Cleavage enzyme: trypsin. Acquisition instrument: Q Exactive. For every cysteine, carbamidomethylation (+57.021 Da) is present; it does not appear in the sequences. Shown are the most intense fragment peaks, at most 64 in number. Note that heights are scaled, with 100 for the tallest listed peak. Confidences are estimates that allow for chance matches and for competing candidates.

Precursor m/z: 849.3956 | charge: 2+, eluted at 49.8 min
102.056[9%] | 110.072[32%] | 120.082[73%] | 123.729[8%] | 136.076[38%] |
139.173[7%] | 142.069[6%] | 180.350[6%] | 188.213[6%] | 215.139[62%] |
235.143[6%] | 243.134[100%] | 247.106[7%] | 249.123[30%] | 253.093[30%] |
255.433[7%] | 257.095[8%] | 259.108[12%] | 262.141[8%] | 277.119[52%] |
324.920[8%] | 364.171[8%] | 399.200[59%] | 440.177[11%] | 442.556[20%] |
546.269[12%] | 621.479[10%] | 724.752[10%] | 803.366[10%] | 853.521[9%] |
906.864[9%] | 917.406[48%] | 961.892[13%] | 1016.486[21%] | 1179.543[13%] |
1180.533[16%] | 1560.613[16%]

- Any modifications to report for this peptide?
  Modifications to report: none.

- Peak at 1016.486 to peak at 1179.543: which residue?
  Measured gap 163.057 versus residue mass 163.063: a match to tyrosine (Y).

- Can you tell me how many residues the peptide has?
  The peptide is 14 residues long.

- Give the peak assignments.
    262.141 y2 +DK
  399.200 y3 +H
  546.269 y4 +F
  803.366 y7 +GEA
  917.406 y8 +N
  1016.486 y9 +V
  1179.543 y10 +Y
  243.134 b2 +LE
  215.139 a2
  249.123 int(EF-CO)
  253.093 int(HD)
  259.108 int(EF-H2O)
  277.119 int(EF)
  102.056 imm(E)
  110.072 imm(H)
  120.082 imm(F)
  136.076 imm(Y)

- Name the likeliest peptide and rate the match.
  LEFEYVNGEAFHDK (99%)

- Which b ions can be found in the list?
  b2.

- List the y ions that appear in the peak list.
  y2, y3, y4, y7, y8, y9 and y10.

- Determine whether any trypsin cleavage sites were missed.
  There are none.

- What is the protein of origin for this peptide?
  Multiple sugar transport system substrate-binding protein (HMPREF9195_01391, A0AA87NRL8, Treponema medium), residues 69 to 82.